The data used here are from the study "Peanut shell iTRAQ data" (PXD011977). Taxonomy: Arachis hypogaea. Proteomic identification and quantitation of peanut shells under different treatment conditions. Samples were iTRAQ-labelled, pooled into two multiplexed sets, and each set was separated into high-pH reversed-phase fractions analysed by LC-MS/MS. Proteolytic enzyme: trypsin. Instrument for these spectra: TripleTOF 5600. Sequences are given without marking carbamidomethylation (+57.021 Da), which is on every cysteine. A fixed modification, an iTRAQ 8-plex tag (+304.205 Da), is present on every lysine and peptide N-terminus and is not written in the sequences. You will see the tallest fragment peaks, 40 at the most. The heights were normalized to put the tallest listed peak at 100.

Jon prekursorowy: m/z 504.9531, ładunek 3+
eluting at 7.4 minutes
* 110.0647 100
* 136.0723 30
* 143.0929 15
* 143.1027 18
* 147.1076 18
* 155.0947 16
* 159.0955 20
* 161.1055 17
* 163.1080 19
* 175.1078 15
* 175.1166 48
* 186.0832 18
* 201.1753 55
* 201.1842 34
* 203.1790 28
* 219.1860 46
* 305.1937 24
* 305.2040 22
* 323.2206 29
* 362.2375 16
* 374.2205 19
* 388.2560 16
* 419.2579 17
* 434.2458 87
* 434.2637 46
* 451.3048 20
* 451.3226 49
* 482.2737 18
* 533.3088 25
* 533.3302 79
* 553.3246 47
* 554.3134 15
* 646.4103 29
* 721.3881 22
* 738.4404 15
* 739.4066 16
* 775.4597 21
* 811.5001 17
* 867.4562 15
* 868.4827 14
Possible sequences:
#1 EVIEGQAAVHR [99%]
PTMs: only the fixed ones; Elemental formula: C58[13C]7H109N20[15N]O20; Calculated mass: 1511.8363 Da; Precursor mass error: +0.8 ppm; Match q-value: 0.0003; Residues whose order the peaks leave open: G5-Q6, A7-H10
Assigned peaks:
  175.1166 y1
  553.3246 y5
  867.4562 y8
  434.2637 b1
  533.3302 b2
  646.4103 b3
  775.4597 b4
  721.3881 y7-NH3